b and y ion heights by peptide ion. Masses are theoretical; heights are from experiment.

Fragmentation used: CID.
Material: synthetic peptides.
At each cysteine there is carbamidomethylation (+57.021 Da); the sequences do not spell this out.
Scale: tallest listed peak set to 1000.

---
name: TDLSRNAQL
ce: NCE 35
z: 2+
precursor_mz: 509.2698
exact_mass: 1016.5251
mz_array: [217.0819, 260.1605, 287.1532, 301.1745, 330.1660, 331.1976, 344.1747, 344.6905, 379.6932, 401.2325, 417.1980, 443.7225, 445.2405, 458.7460, 573.2991, 601.3416, 687.3420, 688.3737, 758.3792, 801.4577, 886.4377, 916.4847]
intensity_array: [95, 65, 1, 1, 51, 28, 6, 6, 45, 164, 30, 1000, 40, 6, 54, 41, 45, 167, 217, 148, 96, 4]
annotation: ["b2", "y2", "b5++", "y5++", "b3", "y3", "b6++", "y6++", "b7++", "y7++", "b4", "b8++", "y4", "y8++", "b5", "y5", "b6", "y6", "b7", "y7", "b8", "y8"]

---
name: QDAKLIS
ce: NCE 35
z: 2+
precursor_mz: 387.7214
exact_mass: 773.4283
mz_array: [106.0499, 219.1339, 222.1161, 244.0928, 266.1787, 278.6581, 315.1299, 323.6921, 332.2180, 335.2001, 443.2249, 460.3130, 531.3501, 556.3090, 646.3770, 669.3930]
intensity_array: [1, 152, 3, 199, 11, 5, 66, 12, 201, 1000, 25, 156, 372, 75, 62, 575]
annotation: ["y1", "y2", "b4++", "b2", "y5++", "b5++", "b3", "y6++", "y3", "b6++", "b4", "y4", "y5", "b5", "y6", "b6"]

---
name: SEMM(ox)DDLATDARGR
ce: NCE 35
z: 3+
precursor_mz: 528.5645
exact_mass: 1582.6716
mz_array: [175.1190, 217.0819, 230.1430, 232.1404, 338.1803, 348.1224, 388.2415, 430.2408, 459.2786, 487.7543, 495.1578, 545.2678, 574.3056, 610.1848, 618.7855, 675.3533, 676.7765, 684.3057, 705.2872, 725.2117, 746.3904, 838.2957, 859.4744, 909.3328, 1125.4075]
intensity_array: [25, 148, 65, 8, 28, 27, 13, 89, 34, 76, 37, 181, 11, 28, 292, 18, 14, 1000, 15, 13, 15, 1, 7, 24, 2]
annotation: ["y1", "b2", "y4++", "y2", "y6++", "b3", "y3", "y8++", "y4", "y9++", "b4", "y10++", "y5", "b5", "y11++", "y6", "b12++", "y12++", "b13++", "b6", "y7", "b7", "y8", "b8", "b10"]

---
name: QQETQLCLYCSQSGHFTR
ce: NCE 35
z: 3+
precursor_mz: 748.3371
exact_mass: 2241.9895
mz_array: [212.1212, 257.1244, 276.1666, 280.6506, 309.1613, 386.1670, 416.7067, 423.2350, 460.2227, 487.2147, 540.2380, 560.2939, 615.2733, 617.3154, 621.7697, 678.3117, 704.3475, 728.3574, 832.4060, 888.3880, 919.4380, 984.4224, 1001.4720, 1034.9462, 1057.9728, 1079.4688, 1164.5354, 1242.5320, 1355.6161, 1515.6467, 1683.7101]
intensity_array: [7, 48, 98, 30, 42, 40, 4, 297, 250, 84, 576, 194, 38, 365, 1000, 898, 510, 168, 162, 42, 313, 369, 61, 19, 11, 342, 27, 188, 41, 2, 3]
annotation: ["y3++", "b2", "y2", "y4++", "y5++", "b3", "y7++", "y3", "y8++", "b4", "y9++", "y4", "b5", "y5", "y10++", "y11++", "y6", "b6", "y7", "b7", "y8", "b16++", "b8", "b17++", "y17++", "y9", "b9", "y10", "y11", "y12", "b14"]

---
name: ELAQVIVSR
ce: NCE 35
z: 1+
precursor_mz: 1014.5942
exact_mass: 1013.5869
mz_array: [314.1711, 361.2194, 442.2296, 474.3035, 541.2980, 573.3719, 654.3821, 701.4304, 753.4505, 772.4676, 840.4825, 885.5516]
intensity_array: [24, 40, 91, 84, 303, 87, 228, 77, 71, 99, 32, 1000]
annotation: ["b3", "y3", "b4", "y4", "b5", "y5", "b6", "y6", "b7", "y7", "b8", "y8"]

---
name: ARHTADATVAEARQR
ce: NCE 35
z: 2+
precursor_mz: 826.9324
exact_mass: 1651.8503
mz_array: [303.1775, 466.2521, 501.2780, 530.3157, 537.2892, 562.2782, 644.8339, 652.3162, 659.3583, 675.8473, 713.3633, 723.3533, 730.3954, 739.8766, 791.4139, 923.4694, 930.5115, 994.5065, 1001.5486, 1116.5756, 1123.5491, 1187.6127, 1194.5862, 1288.6604, 1350.6873, 1425.7194, 1478.7458]
intensity_array: [20, 4, 15, 157, 30, 6, 18, 1000, 13, 44, 109, 15, 36, 482, 13, 30, 7, 26, 727, 36, 256, 4, 17, 15, 23, 20, 21]
annotation: ["y2", "b4", "y9++", "y4", "b5", "b11++", "y12++", "b6", "y5", "b13++", "y13++", "b7", "y6", "b14++", "y14++", "b9", "y8", "b10", "y9", "y10", "b11", "y11", "b12", "y12", "b13", "y13", "b14"]

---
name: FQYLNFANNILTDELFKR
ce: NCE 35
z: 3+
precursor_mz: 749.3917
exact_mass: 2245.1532
mz_array: [276.1343, 282.1868, 303.2139, 346.7081, 404.2216, 439.1976, 450.2823, 511.2875, 552.2817, 563.3664, 624.8510, 666.3246, 681.8724, 692.4090, 717.3910, 790.9252, 807.4359, 813.3930, 847.9467, 884.4301, 904.4887, 908.4836, 986.0204, 998.4730, 1021.5677, 1036.5281, 1050.0497, 1112.5160, 1134.6517, 1225.6000, 1248.6947, 1362.7375, 1554.7587, 1694.8860, 1796.8854]
intensity_array: [77, 3, 3, 6, 7, 47, 7, 16, 24, 14, 16, 36, 99, 45, 181, 76, 15, 20, 317, 15, 281, 25, 1000, 12, 20, 10, 9, 189, 2, 4, 2, 3, 1, 1, 2]
annotation: ["b2", "y4++", "y2", "y5++", "y6++", "b3", "y3", "y8++", "b4", "y4", "y10++", "b5", "y11++", "y5", "y12++", "y13++", "y6", "b6", "y14++", "b7", "y15++", "y7", "y16++", "b8", "y8", "b17++", "y17++", "b9", "y9", "b10", "y10", "y11", "b13", "y14", "b15"]

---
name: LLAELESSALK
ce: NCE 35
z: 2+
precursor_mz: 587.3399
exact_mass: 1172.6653
mz_array: [227.1754, 253.1527, 260.1969, 298.2125, 317.6740, 331.2340, 374.2160, 418.2660, 427.2551, 438.7373, 474.2558, 505.2980, 530.7979, 540.3392, 634.3406, 669.3818, 747.4247, 756.4138, 843.4458, 876.4673, 914.4829, 947.5044, 1027.5670, 1060.5885]
intensity_array: [197, 3, 17, 56, 1, 25, 2, 77, 111, 2, 53, 134, 33, 103, 285, 67, 293, 43, 18, 229, 27, 1000, 73, 35]
annotation: ["b2", "y5++", "y2", "b3", "y6++", "y3", "y7++", "y4", "b4", "y8++", "y9++", "y5", "y10++", "b5", "y6", "b6", "y7", "b7", "b8", "y8", "b9", "y9", "b10", "y10"]

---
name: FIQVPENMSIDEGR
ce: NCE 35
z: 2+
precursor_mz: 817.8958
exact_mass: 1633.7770
mz_array: [232.1404, 261.1598, 361.1830, 389.2183, 404.1869, 461.2084, 476.2100, 488.2867, 525.7297, 574.2560, 585.3395, 589.2940, 623.7902, 676.3260, 687.8195, 714.3821, 744.3616, 807.3665, 828.4250, 921.4095, 959.4655, 1046.4976, 1050.4520, 1147.5048, 1159.5817, 1246.5732, 1274.6085, 1374.6318, 1403.6511, 1460.6726]
intensity_array: [5, 37, 22, 317, 6, 37, 59, 265, 6, 54, 11, 19, 20, 50, 110, 16, 25, 34, 7, 25, 31, 9, 15, 1000, 29, 135, 11, 21, 9, 5]
annotation: ["y2", "b2", "y3", "b3", "y7++", "y8++", "y4", "b4", "y9++", "y10++", "b5", "y5", "y11++", "y6", "y12++", "b6", "y13++", "y7", "b7", "y8", "b8", "b9", "y9", "y10", "b10", "y11", "b11", "y12", "b12", "b13"]

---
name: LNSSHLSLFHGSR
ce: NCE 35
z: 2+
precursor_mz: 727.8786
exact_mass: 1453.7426
mz_array: [228.1343, 262.1510, 315.1663, 319.1725, 326.6743, 370.1903, 402.1983, 402.2116, 456.2314, 458.7536, 500.2665, 527.2831, 539.2573, 568.7960, 570.7991, 597.3067, 603.2997, 614.3151, 652.3413, 671.3365, 716.3839, 739.3734, 803.4158, 852.4574, 916.4999, 999.5258, 1053.5588, 1136.5847, 1140.5908, 1193.6062, 1227.6229, 1280.6382, 1341.6658]
intensity_array: [16, 16, 8, 125, 1, 3, 8, 8, 267, 8, 5, 180, 165, 19, 127, 19, 390, 309, 347, 178, 222, 56, 1000, 126, 557, 173, 205, 155, 61, 26, 80, 42, 3]
annotation: ["b2", "y2", "b3", "y3", "b6++", "b7++", "b4", "y7++", "y4", "y8++", "b9++", "y9++", "b5", "b10++", "y10++", "b11++", "y5", "y11++", "b6", "y12++", "y6", "b7", "y7", "b8", "y8", "b9", "y9", "b10", "y10", "b11", "y11", "b12", "y12"]

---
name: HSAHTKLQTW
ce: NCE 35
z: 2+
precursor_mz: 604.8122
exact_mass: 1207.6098
mz_array: [205.0972, 225.0982, 296.1353, 306.1448, 338.1949, 388.2141, 433.1942, 434.2034, 452.2434, 457.2481, 492.7667, 502.7672, 534.2419, 536.2827, 547.2875, 662.3369, 675.3824, 775.4210, 776.4301, 903.4796, 913.4890, 984.5261, 1004.5272, 1071.5582]
intensity_array: [131, 295, 76, 431, 6, 12, 184, 250, 178, 83, 60, 1000, 97, 335, 69, 206, 134, 109, 283, 474, 267, 449, 26, 147]
annotation: ["y1", "b2", "b3", "y2", "y5++", "b7++", "b4", "y3", "b8++", "y7++", "y8++", "b9++", "b5", "y9++", "y4", "b6", "y5", "b7", "y6", "b8", "y7", "y8", "b9", "y9"]

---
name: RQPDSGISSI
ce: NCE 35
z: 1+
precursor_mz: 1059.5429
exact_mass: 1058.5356
mz_array: [306.1660, 382.2197, 419.2500, 476.2715, 497.2467, 563.3035, 584.2787, 641.3002, 678.3304, 754.3842, 775.3832, 841.4163, 903.4418, 928.4483]
intensity_array: [1, 11, 2, 1, 1000, 7, 37, 24, 2, 34, 70, 53, 20, 140]
annotation: ["y3", "b3", "y4", "y5", "b4", "y6", "b5", "b6", "y7", "b7", "y8", "b8", "y9", "b9"]